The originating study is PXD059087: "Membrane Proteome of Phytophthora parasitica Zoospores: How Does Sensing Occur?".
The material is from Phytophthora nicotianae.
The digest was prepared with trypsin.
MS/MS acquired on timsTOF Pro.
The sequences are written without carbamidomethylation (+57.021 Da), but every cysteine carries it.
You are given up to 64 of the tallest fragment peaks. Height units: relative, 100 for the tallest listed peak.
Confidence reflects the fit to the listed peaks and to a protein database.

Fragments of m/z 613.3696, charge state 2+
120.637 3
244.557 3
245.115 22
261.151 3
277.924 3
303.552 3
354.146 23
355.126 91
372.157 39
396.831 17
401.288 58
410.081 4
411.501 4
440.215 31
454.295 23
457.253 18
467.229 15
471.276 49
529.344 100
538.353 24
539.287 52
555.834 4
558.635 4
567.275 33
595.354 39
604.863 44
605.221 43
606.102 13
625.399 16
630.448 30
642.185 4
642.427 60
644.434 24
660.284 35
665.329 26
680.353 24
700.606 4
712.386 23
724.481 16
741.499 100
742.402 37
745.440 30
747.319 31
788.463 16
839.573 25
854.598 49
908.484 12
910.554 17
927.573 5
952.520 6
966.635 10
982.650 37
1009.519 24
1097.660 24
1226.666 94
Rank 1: QDQLVLQILR
Estimated probability: 0.99
PTMs: none | Explained intensity: 47% | Bonds covered: 7 of 9 | Observed mass: 1224.725 Da | Residues whose order the peaks leave open: I8-R10
Peak assignments: 401.288 y3; 529.344 y4; 642.427 y5; 741.499 y6; 854.598 y7; 982.650 y8; 1097.660 y9; 372.157 b3; 625.399 y5-NH3; 724.481 y6-NH3; 354.146 b3-H2O; 355.126 b3-NH3; 467.229 b4-H2O; 567.275 b5-NH3; 680.353 b6-NH3; 604.863 p-NH3^2